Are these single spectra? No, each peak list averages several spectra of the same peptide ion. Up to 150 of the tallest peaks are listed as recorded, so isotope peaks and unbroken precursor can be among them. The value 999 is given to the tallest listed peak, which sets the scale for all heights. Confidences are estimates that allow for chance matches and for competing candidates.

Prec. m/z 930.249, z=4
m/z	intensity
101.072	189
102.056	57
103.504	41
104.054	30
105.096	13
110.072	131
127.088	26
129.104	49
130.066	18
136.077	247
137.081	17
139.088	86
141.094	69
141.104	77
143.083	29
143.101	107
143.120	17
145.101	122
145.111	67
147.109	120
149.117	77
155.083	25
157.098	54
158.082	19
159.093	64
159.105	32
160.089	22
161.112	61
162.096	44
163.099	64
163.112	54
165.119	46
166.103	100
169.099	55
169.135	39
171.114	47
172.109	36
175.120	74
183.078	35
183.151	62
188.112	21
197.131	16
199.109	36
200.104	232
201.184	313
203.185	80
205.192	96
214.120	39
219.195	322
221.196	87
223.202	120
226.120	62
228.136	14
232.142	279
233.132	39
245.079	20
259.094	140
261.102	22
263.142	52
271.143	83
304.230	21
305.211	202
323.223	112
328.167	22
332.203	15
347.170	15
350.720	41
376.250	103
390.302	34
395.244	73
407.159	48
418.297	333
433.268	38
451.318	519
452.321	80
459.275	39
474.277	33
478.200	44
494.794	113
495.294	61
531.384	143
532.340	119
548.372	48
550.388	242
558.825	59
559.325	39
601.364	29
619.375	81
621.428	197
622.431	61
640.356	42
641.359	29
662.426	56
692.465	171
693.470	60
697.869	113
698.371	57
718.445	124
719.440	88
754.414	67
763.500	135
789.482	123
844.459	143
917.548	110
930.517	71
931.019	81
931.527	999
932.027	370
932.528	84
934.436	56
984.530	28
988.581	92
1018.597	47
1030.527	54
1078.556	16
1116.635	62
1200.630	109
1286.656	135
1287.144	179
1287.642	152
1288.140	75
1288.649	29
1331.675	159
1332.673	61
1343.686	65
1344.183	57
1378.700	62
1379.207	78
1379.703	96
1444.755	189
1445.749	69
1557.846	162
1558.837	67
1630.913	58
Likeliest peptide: [+304.2054]-AGVSVAQAQYDLMLAGYRDEEIAQAAAAVK[+304.2054]
Certainty: 0.99
Monoisotopic mass: 3716.9657 Da
Stretches of unproven order: Y10-E21, I22-A23, Q24-A25
Peak annotations: 101.07 [immonium Q] | 102.06 [immonium E] | 104.05 [immonium M] | 136.08 [immonium Y] | 137.08 [immonium Y iso1] | 214.12 [internal AAA] | 271.14 [internal AQA] | 305.21 [intact tag] | 328.17 [internal QAQ] | 376.25 [b1] | 407.16 [internal QYD] | 433.27 [b2] | 451.32 [y1] | 452.32 [y1 iso1] | 478.20 [internal AQYD] | 532.34 [b3] | 550.39 [y2] | 601.36 [b4-H2O] | 619.38 [b4] | 621.43 [y3] | 622.43 [y3 iso1] | 692.47 [y4] | 693.47 [y4 iso1] | 718.45 [b5] | 719.44 [b5 iso1] | 763.50 [y5] | 789.48 [b6] | 917.55 [b7] | 988.58 [b8] | 1116.64 [b9] | 1286.66 [b21++] | 1287.14 [b21++ iso1] | 1287.64 [b21++ iso2] | 1288.14 [b21++ iso3] | 1378.70 [b23++] | 1379.21 [b23++ iso1] | 1379.70 [b23++ iso2]

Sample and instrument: organism=Escherichia coli. Frag. method: HCD.